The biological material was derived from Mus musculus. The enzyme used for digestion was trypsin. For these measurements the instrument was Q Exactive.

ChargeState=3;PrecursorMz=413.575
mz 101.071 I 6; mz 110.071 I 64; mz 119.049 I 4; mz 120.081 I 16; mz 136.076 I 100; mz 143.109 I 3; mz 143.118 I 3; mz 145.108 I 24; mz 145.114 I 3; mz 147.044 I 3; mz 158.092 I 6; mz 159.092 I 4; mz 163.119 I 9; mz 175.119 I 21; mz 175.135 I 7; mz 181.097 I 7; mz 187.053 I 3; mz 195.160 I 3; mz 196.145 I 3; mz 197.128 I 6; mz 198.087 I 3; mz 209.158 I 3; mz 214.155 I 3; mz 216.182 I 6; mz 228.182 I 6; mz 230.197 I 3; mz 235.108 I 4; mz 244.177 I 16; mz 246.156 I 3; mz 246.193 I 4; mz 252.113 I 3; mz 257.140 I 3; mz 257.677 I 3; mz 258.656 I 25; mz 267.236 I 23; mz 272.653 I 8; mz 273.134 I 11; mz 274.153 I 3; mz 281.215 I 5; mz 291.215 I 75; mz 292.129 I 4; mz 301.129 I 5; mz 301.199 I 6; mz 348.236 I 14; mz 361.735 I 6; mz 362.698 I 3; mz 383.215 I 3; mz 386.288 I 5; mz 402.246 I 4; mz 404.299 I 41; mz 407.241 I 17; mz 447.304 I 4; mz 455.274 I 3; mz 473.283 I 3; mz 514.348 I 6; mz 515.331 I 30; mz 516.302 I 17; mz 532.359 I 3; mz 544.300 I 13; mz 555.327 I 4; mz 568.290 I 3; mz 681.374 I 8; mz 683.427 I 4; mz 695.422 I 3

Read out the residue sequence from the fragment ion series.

Precursor at m/z 413.575 and 3+, hence neutral mass 1237.703 Da.

y series, C-terminal end first, starting from the mass of water plus a proton (19.018):
y1 291.215: +272.197 = K(+144.10)
y2 404.299: +113.084 = L/I
y3 532.359: +128.060 = Q
y4 695.422: +163.063 = Y
Taking the last y ion from MH+ leaves 543.29 = a gap that this step does not resolve

Starting from a proton (1.007), the b series reads from the N-terminus:
b1 244.177: +243.170 = V with the terminal +144.10
b2 407.241: +163.064 = Y
b3 544.300: +137.059 = H

Peptide match [iTRAQ4plex]-VYHYQLK[iTRAQ4plex]; calc. mass 1237.706 Da. The masses do not tell L from I, so that choice is not read from the ladders.

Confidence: 0.99
Peaks accounted for:
101.071: imm(Q)
110.071: imm(H)
136.076: imm(Y)
145.108: tag ion
216.182: a1
244.177: b1
272.653: b3++
273.134: int. YH-CO
291.215: y1
292.129: int. YQ
301.129: int. YH
386.288: y2-H2O
404.299: y2
407.241: b2
514.348: y3-H2O
515.331: y3-NH3
516.302: a3
532.359: y3
544.300: b3
695.422: y4